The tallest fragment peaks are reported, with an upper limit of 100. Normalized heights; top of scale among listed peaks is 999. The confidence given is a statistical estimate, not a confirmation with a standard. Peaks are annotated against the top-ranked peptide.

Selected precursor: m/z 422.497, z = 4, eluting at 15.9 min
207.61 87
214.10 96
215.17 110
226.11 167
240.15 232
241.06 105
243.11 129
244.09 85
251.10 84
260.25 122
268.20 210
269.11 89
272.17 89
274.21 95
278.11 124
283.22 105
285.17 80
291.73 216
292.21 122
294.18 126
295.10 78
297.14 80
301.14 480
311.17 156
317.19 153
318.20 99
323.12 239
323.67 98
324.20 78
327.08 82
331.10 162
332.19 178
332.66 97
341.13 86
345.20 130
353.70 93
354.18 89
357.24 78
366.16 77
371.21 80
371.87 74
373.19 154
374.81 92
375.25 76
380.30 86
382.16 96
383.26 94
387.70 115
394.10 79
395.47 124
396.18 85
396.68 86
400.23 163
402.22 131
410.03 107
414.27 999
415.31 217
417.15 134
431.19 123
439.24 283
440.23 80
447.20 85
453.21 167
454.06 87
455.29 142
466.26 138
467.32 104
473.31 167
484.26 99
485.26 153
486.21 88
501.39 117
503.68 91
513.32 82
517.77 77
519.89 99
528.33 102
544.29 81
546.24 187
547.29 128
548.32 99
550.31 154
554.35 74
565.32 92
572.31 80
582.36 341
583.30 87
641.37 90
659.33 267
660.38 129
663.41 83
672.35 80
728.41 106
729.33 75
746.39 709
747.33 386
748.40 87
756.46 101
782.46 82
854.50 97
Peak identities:
260.25,y2 +IK
317.19,y3 +G
414.27,y4 +P
485.26,y5 +A
582.36,y6 +P
782.46,y8 +EA
294.18,b2 +RH
550.31,b4 +QK
663.41,b5 +I
453.21,b7++ +IE
517.77,b8++ +E
565.32,y6-NH3
415.31,y4 13C
583.30,y6 13C
Leading candidate: RHQKIIEEAPAPGIK (prob. 99%)
Modified residues: none
Formula: C75H127N23O21
Theoretical neutral mass: 1685.9577 Da
Bond coverage: 10 of 14
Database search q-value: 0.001
From protein: Methylcrotonoyl-CoA carboxylase subunit alpha, mitochondrial (MCCC1, Q96RQ3)
Precursor neutral mass: 1685.959 Da

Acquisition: In terms of species, the sample is from Homo sapiens. Experimental condition: strain: HEK293A; material: cells; genotype: co-transfected NTD-RRP1B and CTD-PP1g split TurboID; treatment: biotin labeling; time: 4 h biotin labeling; extract: streptavidin affinity purification, on-bead digestion. The protease used was trypsin. Instrument: LTQ Orbitrap (fragmentation by HCD). Fragment m/z values are accurate only to about 0.5.